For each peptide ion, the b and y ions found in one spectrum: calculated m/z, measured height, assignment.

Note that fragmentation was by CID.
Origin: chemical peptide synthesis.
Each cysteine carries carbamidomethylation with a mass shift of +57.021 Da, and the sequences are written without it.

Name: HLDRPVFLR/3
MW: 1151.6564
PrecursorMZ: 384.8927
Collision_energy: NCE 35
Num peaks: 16
175.119 4 y1
251.150 11 b2
261.643 9 b4 2+
288.203 2 y2
316.200 3 y5 2+
359.703 2 b6 2+
366.177 3 b3
394.250 23 y6 2+
433.238 4 b7 2+
435.271 8 y3
451.764 33 y7 2+
489.780 4 b8 2+
508.306 100 y8 2+
522.278 1 b4
534.340 1 y4
631.393 10 y5

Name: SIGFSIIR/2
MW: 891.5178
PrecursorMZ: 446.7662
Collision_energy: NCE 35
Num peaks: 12
175.119 3 y1
201.123 27 b2
258.145 3 b3
288.203 3 y2
401.287 3 y3
403.250 2 y7 2+
405.213 7 b4
488.319 14 y4
492.245 1 b5
635.388 5 y5
692.409 100 y6
718.413 1 b7

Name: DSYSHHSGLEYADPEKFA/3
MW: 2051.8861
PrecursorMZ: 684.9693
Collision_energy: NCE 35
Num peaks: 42
237.123 6 y2
295.614 3 b5 2+
353.674 1 y6 2+
364.143 2 b6 2+
365.218 4 y3
366.130 3 b3
389.193 1 y7 2+
407.659 2 b7 2+
436.170 4 b8 2+
453.162 4 b4
470.724 6 y8 2+
492.712 12 b9 2+
494.261 4 y4
535.245 3 y9 2+
557.233 50 b10 2+
590.221 10 b5
591.314 52 y5
620.298 7 y11 2+
638.765 52 b11 2+
663.814 26 y12 2+
674.284 24 b12 2+
706.341 14 y6
727.279 6 b6
731.797 100 b13 2+
777.378 19 y7
780.323 4 b14 2+
800.873 5 y14 2+
814.311 5 b7
844.845 21 b15 2+
871.333 4 b8
908.892 57 b16 2+
925.921 6 y16 2+
940.441 38 y8
969.437 2 y17 2+
982.427 20 b17 2+
984.417 6 b9
1069.484 4 y9
1113.460 6 b10
1182.568 2 y10
1347.560 2 b12
1462.587 5 b13
1463.680 5 y13

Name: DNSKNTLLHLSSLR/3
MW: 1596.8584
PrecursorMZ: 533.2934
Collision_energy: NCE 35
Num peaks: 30
175.119 5 y1
223.106 4 b4 2+
230.077 8 b2
288.203 3 y2
317.109 3 b3
330.651 3 b6 2+
356.709 78 y6 2+
375.235 9 y3
387.193 5 b7 2+
413.251 15 y7 2+
443.735 1 b8 2+
445.204 4 b4
462.267 90 y4
469.793 5 y8 2+
512.265 66 b9 2+
520.317 10 y9 2+
559.247 4 b5
568.807 38 b10 2+
575.351 100 y5
577.338 46 y10 2+
612.323 5 b11 2+
641.385 23 y11 2+
655.839 1 b12 2+
660.295 8 b6
684.902 50 y12 2+
712.410 53 y6
773.379 16 b7
825.494 11 y7
886.463 30 b8
938.578 1 y8

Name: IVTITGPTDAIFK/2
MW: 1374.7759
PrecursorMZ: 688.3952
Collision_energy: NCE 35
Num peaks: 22
213.160 6 b2
294.181 6 y2
314.207 10 b3
407.265 2 y3
427.292 7 b4
475.253 5 y9 2+
478.302 3 y4
528.339 20 b5
531.795 2 y10 2+
582.319 32 y11 2+
585.361 8 b6
593.329 1 y5
631.853 3 y12 2+
791.430 43 y7
848.451 100 y8
898.488 2 b9
949.499 89 y9
969.525 1 b10
1062.583 14 y10
1082.609 4 b11
1163.631 39 y11
1229.678 2 b12

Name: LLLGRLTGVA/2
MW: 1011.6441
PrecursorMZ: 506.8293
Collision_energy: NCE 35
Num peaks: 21
189.123 8 y2
227.175 33 b2
246.145 6 y3
340.259 6 b3
347.193 4 y4
384.261 4 b7 2+
393.745 32 y8 2+
397.281 4 b4
412.771 8 b8 2+
450.287 5 y9 2+
460.277 6 y5
462.305 100 b9 2+
553.382 4 b5
616.378 2 y6
666.466 8 b6
673.399 27 y7
767.514 24 b7
786.483 79 y8
824.535 34 b8
899.567 2 y9
923.604 4 b9

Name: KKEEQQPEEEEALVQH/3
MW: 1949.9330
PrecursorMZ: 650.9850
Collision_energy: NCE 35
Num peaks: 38
248.648 7 y4 2+
257.197 4 b2
258.145 2 b4 2+
284.135 9 y2
322.174 1 b5 2+
348.687 1 y6 2+
383.204 28 y3
386.240 7 b3
413.209 1 y7 2+
434.730 5 b7 2+
496.288 32 y4
499.251 32 b8 2+
515.282 11 b4
542.251 2 y9 2+
563.772 22 b9 2+
567.325 47 y5
590.778 87 y10 2+
628.294 24 b10 2+
643.341 6 b5
654.807 1 y11 2+
692.815 34 b11 2+
696.367 38 y6
718.836 12 y12 2+
728.334 35 b12 2+
771.400 82 b6
783.358 2 y13 2+
784.876 40 b13 2+
825.410 48 y7
834.410 52 b14 2+
847.879 4 y14 2+
898.439 100 b15 2+
911.926 8 y15 2+
954.453 37 y8
997.495 8 b8
1083.495 7 y9
1126.537 5 b9
1180.548 20 y10
1255.580 1 b10

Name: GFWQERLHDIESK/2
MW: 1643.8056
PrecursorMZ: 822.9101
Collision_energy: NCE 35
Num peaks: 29
234.145 4 y2
363.187 6 y3
391.176 4 b3
476.271 41 y4
499.275 2 y8 2+
519.235 4 b4
527.765 3 b8 2+
563.796 8 y9 2+
585.278 35 b9 2+
591.298 18 y5
627.826 7 y10 2+
641.820 16 b10 2+
648.278 8 b5
706.341 85 b11 2+
720.865 6 y11 2+
728.357 14 y6
749.857 31 b12 2+
794.399 23 y12 2+
804.379 100 b6
841.441 6 y7
917.463 16 b7
997.543 10 y8
1054.522 28 b8
1126.585 6 y9
1169.549 98 b9
1254.644 3 y10
1282.633 27 b10
1411.675 21 b11
1498.707 5 b12

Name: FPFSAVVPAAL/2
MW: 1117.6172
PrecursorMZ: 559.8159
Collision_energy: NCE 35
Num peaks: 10
203.139 4 y2
371.229 88 y4
470.297 18 y5
479.229 1 b4
550.266 42 b5
649.334 22 b6
748.403 100 b7
874.503 1 y9
916.493 13 b9
987.530 27 b10

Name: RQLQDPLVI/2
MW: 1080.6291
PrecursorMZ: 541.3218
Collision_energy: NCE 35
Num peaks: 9
231.170 3 y2
426.240 4 b7 2+
441.307 3 y4
475.775 100 b8 2+
526.310 2 b4
556.334 1 y5
641.337 3 b5
851.473 10 b7
950.542 4 b8